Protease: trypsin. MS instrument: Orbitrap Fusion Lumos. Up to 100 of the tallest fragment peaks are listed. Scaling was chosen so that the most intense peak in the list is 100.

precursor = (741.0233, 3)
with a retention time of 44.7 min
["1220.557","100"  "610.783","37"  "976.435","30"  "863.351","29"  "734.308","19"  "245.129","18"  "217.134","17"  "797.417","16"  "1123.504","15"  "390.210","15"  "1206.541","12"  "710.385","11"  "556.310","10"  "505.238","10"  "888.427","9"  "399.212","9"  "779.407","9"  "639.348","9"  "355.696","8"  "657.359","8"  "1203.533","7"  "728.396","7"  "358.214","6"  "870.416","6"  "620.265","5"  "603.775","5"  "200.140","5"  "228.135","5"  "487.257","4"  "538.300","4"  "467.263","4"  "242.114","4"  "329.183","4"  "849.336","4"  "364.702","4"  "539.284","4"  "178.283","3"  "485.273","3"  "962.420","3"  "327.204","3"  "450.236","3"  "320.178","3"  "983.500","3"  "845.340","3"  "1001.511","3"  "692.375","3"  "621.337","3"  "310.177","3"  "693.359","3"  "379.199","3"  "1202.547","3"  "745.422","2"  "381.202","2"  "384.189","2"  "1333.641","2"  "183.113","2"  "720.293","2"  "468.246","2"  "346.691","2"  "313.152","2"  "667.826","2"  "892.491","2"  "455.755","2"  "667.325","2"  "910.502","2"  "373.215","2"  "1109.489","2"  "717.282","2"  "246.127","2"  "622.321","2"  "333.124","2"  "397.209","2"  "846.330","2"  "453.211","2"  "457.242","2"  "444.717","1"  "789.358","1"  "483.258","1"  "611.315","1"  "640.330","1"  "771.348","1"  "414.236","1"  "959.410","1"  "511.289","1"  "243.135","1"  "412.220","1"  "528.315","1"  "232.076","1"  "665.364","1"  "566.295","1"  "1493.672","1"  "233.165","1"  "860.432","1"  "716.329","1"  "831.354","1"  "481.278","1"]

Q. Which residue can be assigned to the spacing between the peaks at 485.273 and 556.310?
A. With a residue mass of 71.037, alanine (A) matches the gap of 71.037.

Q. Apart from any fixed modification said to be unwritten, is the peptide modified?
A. The answer is yes: carbamidomethylation on C9.

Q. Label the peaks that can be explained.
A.
m/z 620.265: y5
m/z 734.308: y6 +N
m/z 863.351: y7 +E
m/z 976.435: y8 +L
m/z 1123.504: y9 +F
m/z 1220.557: y10 +P
m/z 610.783: y10++
m/z 1333.641: y11 +I
m/z 667.325: y11++
m/z 1493.672: y12 +C(cam)
m/z 228.135: b2 +QV
m/z 327.204: b3 +V
m/z 414.236: b4 +S
m/z 485.273: b5 +A
m/z 556.310: b6 +A
m/z 657.359: b7 +T
m/z 728.396: b8 +A
m/z 888.427: b9 +C(cam)
m/z 1001.511: b10 +I
m/z 717.282: y6-NH3
m/z 845.340: y7-H2O
m/z 846.330: y7-NH3
m/z 959.410: y8-NH3
m/z 1202.547: y10-H2O
m/z 1203.533: y10-NH3
m/z 310.177: b3-NH3
m/z 397.209: b4-NH3
m/z 467.263: b5-H2O
m/z 468.246: b5-NH3
m/z 538.300: b6-H2O
m/z 539.284: b6-NH3
m/z 639.348: b7-H2O
m/z 640.330: b7-NH3
m/z 710.385: b8-H2O
m/z 870.416: b9-H2O
m/z 983.500: b10-H2O
m/z 200.140: a2
m/z 528.315: a6
m/z 860.432: a9
m/z 217.134: int(PF-CO)
m/z 232.076: int(AC(cam))
m/z 243.135: int(LE)
m/z 245.129: int(PF)
m/z 329.183: int(VSAA)
m/z 333.124: int(TAC(cam))
m/z 358.214: int(IPF)
m/z 487.257: int(PFLE)
m/z 667.826: y11++ M+1

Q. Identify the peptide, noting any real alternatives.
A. QVVSAATAC(cam)IPFLENEDSNR - confident

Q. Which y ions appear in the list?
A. y5, y6, y7, y8, y9, y10, y11 and y12.

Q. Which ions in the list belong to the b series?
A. b2, b3, b4, b5, b6, b7, b8, b9 and b10.

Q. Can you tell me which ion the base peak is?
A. The peak at m/z 1220.557 is the ion y10, which here means the last 10 residues (PFLENEDSNR), charge 1+.